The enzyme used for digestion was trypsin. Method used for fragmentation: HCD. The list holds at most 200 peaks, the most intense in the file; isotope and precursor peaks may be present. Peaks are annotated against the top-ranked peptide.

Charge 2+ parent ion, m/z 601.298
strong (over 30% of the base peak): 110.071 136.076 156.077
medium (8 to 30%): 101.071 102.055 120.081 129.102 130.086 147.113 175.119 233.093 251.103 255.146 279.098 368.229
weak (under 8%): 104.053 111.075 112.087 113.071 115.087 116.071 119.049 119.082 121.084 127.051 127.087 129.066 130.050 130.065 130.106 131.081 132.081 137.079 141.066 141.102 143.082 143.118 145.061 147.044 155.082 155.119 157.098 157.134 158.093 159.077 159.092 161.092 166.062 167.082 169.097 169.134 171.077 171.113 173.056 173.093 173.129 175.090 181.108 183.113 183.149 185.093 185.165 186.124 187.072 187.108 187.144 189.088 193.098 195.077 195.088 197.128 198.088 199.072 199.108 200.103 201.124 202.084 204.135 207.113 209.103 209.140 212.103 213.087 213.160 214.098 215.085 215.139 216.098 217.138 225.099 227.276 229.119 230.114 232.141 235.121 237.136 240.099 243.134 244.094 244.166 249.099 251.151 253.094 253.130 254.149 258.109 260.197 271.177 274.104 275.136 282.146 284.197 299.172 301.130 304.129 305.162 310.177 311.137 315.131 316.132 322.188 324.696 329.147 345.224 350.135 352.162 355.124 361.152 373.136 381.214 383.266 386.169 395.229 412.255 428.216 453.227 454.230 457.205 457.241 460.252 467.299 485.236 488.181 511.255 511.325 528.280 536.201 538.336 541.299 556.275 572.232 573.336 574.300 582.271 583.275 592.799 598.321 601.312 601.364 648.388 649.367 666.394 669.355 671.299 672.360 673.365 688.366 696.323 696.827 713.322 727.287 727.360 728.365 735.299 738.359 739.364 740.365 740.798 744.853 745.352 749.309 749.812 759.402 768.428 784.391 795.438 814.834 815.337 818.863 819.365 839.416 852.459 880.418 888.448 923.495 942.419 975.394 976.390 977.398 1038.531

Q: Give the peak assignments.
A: imm. Q 101.071; imm. E 102.055; imm. H 110.071; imm. H 13C 111.075; AG internal 129.066; imm. Y 136.076; imm. Y 13C 137.079; AV-CO internal 143.118; y(1) 156.077; DA-CO internal 159.077; AV internal 171.113; VL-CO internal 185.165; DA internal 187.072; QA internal 200.103; VL internal 213.160; EQ-CO internal 230.114; y(2)-H2O 237.136; EQ-H2O internal 240.099; DAG internal 244.094; a(2) 251.103; y(2) 255.146; EQ internal 258.109; b(2) 279.098; AVL internal 284.197; QAV internal 299.172; EQA-H2O internal 311.137; GEQ internal 315.131; GEQ internal 13C 316.132; EQA internal 329.147; b(3) 350.135; y(3) 368.229; DAGE internal 373.136; AVLV internal 383.266; AGEQ internal 386.169; QAVL internal 412.255; EQAV internal 428.216; y(4) 467.299; y(10)-NH3++ 511.255; b(5) 536.201; y(5) 538.336; y(6)-NH3 649.367; y(6) 666.394; b(7) 735.299; y(7) 795.438; y(8) 852.459; y(9) 923.495; y(10) 1038.531

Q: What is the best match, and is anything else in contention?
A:
  YDAGEQAVLVH 99%

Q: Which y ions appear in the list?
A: y1, y2, y3, y4, y5, y6, y7, y8, y9 and y10.

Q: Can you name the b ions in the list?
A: b2, b3, b5 and b7.

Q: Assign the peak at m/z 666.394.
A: m/z 666.394 is identified as y(6), representing the last 6 residues (QAVLVH), charge 1+.

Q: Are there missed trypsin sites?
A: No.